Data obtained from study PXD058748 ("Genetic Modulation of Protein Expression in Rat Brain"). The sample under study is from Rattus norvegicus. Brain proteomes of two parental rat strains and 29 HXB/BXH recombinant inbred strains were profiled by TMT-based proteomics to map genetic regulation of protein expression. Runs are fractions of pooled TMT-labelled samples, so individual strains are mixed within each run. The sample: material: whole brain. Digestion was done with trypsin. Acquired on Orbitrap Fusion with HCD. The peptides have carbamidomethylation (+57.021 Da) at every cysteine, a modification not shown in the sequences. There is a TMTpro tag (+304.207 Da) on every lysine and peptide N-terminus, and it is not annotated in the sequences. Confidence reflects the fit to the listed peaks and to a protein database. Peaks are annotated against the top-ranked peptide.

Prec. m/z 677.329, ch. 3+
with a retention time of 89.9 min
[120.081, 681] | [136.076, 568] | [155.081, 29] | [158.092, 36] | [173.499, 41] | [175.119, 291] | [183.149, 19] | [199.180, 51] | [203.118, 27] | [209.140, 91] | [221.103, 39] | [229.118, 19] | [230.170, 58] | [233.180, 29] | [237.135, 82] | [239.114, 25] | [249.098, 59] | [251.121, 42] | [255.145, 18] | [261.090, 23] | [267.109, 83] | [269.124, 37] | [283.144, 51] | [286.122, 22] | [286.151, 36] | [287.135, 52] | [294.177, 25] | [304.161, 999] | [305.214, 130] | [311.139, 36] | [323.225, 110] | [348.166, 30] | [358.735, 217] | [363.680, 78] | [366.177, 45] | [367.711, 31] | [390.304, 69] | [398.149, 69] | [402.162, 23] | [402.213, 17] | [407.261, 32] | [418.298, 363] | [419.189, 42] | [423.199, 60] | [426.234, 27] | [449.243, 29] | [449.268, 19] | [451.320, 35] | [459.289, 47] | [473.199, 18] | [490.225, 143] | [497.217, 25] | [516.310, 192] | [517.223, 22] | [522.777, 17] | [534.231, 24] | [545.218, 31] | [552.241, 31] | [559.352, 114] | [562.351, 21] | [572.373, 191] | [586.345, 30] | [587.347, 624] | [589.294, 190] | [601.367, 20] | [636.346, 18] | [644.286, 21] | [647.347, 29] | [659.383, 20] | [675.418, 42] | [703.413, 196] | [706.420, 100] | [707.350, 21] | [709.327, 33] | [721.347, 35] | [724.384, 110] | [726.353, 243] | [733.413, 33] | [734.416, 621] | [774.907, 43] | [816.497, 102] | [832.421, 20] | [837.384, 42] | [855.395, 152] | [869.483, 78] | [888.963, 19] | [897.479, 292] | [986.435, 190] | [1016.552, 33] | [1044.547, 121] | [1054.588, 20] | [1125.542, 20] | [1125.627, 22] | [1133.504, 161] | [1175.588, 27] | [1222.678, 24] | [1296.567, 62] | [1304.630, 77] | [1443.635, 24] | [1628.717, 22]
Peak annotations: y2 = 304.161, immonium F = 120.081, b4 = 587.347, b5 = 734.416, immonium Y = 136.076, b6 = 897.479, y1 = 175.119, y6 = 726.353, b3 = 516.310, y5 = 589.294, y8 = 986.435, y9 = 1133.504, y7 = 855.395, y4 = 490.225, intact tag = 305.214, b7 = 1044.547, a4 = 559.352, a5 = 706.420, HV-CO internal = 209.140, EH internal = 267.109, HV internal = 237.135, y6^2 = 363.680, a6 = 869.483, b9 = 1304.630, MEH internal = 398.149, y10 = 1296.567, HVAD internal = 423.199, EH-H2O internal = 249.098, y2-NH3 = 287.135, FY-CO internal = 283.144, b2 = 459.289, EHV internal = 366.177, y7-H2O = 837.384, y3 = 419.189, FY internal = 311.139, y2-H2O = 286.151, y1-NH3 = 158.092, b10^2 = 721.347, y6-NH3 = 709.327, a7 = 1016.552, FMEH internal = 545.218, EHV-H2O internal = 348.166, b8 = 1175.588, MEHV internal = 497.217, EH-CO internal = 239.114, y11 = 1443.635, ME internal = 261.090, y3-NH3 = 402.162, y14 = 1628.717, y4-NH3 = 473.199
Leading candidate: PGGAFYFMEHVADER (probable, 90%)
Molecular formula: C86[13C]7H133N21[15N]2O26S | Theoretical neutral mass: 2028.9688 Da | Matched intensity: 74% | Precursor neutral mass: 2028.965 Da | Residues whose order the peaks leave open: none